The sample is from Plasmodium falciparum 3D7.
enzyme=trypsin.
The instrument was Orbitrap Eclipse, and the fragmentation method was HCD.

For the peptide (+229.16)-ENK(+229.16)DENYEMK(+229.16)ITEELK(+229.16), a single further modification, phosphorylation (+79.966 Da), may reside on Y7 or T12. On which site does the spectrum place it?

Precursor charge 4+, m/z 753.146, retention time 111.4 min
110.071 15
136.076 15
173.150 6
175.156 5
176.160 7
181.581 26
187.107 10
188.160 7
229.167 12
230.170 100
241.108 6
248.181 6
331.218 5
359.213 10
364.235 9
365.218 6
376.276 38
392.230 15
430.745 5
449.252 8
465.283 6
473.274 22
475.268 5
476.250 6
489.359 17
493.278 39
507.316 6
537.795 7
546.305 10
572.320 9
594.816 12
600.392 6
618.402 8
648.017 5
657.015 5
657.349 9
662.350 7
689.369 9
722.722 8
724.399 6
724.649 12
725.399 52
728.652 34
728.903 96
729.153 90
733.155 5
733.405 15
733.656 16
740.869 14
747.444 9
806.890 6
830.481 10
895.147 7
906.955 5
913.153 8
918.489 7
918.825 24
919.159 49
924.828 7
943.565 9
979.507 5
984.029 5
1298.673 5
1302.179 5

Judged by b10+++ at 657.015 and b8++ at 740.869, the fit is to T12 and not to Y7. T12 is the modified position, so the peptide reads (+229.16)-ENK(+229.16)DENYEMK(+229.16)IT(+79.97)EELK(+229.16).

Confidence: 99%
Fragment annotation: 376.276 [y1], 489.359 [y2], 618.402 [y3], 747.444 [y4], 359.213 [b1], 473.274 [b4++], 537.795 [b5++], 594.816 [b6++], 740.869 [b8++], 657.015 [b10+++], 600.392 [y3-H2O], 365.218 [y4-H2O++], 830.481 [y5-H3PO4], 943.565 [y6-H3PO4], 984.029 [y12-H3PO4++], 331.218 [a1], 728.652 [parent-H3PO4++++], 136.076 [imm. Y], 230.170 [whole tag], 657.349 [b10+++ isotope], 728.903 [parent-H3PO4++++ isotope], 729.153 [parent-H3PO4++++ 2nd isotope]